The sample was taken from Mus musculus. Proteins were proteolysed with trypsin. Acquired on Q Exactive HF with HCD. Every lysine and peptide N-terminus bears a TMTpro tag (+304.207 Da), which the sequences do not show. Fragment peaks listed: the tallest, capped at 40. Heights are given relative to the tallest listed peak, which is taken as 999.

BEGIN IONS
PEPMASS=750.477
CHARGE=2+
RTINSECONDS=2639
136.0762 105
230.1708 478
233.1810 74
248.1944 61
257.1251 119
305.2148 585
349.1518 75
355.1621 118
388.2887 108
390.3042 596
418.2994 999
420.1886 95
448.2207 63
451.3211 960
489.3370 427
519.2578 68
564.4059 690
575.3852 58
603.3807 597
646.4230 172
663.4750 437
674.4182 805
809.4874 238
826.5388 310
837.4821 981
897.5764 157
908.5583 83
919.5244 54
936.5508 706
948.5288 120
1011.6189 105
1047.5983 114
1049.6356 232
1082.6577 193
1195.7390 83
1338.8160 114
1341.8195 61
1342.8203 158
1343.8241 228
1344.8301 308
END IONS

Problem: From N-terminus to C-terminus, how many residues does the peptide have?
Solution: Peptide length = 8 residues.

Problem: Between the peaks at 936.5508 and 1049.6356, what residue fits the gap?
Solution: The match is leucine or isoleucine (L/I): gap 113.0848, residue mass 113.0841.

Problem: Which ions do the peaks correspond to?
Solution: 136.08 Imm-Y, 257.13 int(ANA), 305.21 whole tag, 349.15 int(NAY), 390.30 a1, 418.30 b1, 420.19 int(ANAY), 448.22 int(NAYV), 451.32 y1, 489.34 b2, 564.41 y2, 575.39 a3, 603.38 b3, 646.42 a4, 663.48 y3, 674.42 b4, 809.49 a5, 826.54 y4, 837.48 b5, 897.58 y5, 908.56 a6, 919.52 b6-NH3, 936.55 b6, 1011.62 y6, 1049.64 b7, 1082.66 y7

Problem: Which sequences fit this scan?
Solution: IANAYVIK (confidence 99%)

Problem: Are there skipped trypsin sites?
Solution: Missed cleavages: none.

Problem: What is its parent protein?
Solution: Regulator of microtubule dynamics protein 1 (Rmdn1, Q9DCV4), residues 179 to 186.

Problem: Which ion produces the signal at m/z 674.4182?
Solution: The annotation at m/z 674.4182 is b4, which stands for the first 4 residues (IANA), charge 1+.